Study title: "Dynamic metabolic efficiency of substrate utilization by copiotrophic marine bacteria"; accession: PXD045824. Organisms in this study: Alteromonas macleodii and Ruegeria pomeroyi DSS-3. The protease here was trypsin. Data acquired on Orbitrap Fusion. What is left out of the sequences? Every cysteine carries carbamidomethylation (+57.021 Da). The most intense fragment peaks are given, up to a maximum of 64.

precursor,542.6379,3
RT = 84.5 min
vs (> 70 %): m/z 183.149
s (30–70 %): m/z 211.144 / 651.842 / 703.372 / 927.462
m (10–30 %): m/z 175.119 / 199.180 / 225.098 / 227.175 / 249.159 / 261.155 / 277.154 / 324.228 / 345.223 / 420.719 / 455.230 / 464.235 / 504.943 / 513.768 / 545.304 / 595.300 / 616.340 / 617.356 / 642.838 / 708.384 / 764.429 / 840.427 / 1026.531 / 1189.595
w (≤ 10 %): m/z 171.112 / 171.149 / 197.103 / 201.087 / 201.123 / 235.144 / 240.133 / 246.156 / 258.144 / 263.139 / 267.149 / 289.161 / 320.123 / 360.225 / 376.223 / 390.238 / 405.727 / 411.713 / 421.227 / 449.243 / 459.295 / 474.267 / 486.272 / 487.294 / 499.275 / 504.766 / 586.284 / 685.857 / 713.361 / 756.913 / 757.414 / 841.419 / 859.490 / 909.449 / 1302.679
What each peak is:
y1	175.119
y2	246.156
y3	345.223
y4	474.267
y5	545.304
y6	616.340
y7	703.372
y8	840.427
y8++	420.719
y9	927.462
y9++	464.235
y10	1026.531
y10++	513.768
y11	1189.595
y11++	595.300
y12	1302.679
y12++	651.842
y13++	708.384
y14++	756.913
y14+++	504.943
b2	211.144
b3	324.228
y8-H2O++	411.713
y9-H2O	909.449
y9-H2O++	455.230
y10-H2O++	504.766
y12-H2O++	642.838
a2	183.149
VA internal	171.112
SH-CO internal	197.103
IL-CO internal	199.180
AE internal	201.087
SH internal	225.098
IL internal	227.175
YV-CO internal	235.144
LY-CO internal	249.159
YV internal	263.139
LY internal	277.154
LYV internal	376.223
ILY internal	390.238
PILY internal	487.294
y14++ 13C	757.414
Best candidate: IPILYVSHSAAEVAR
Conf.: confident, 99%
Also possible: none close
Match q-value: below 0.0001 | Taxon: Ruegeria pomeroyi | Neutral mass: 1624.892 Da | Order not shown by the fragments: none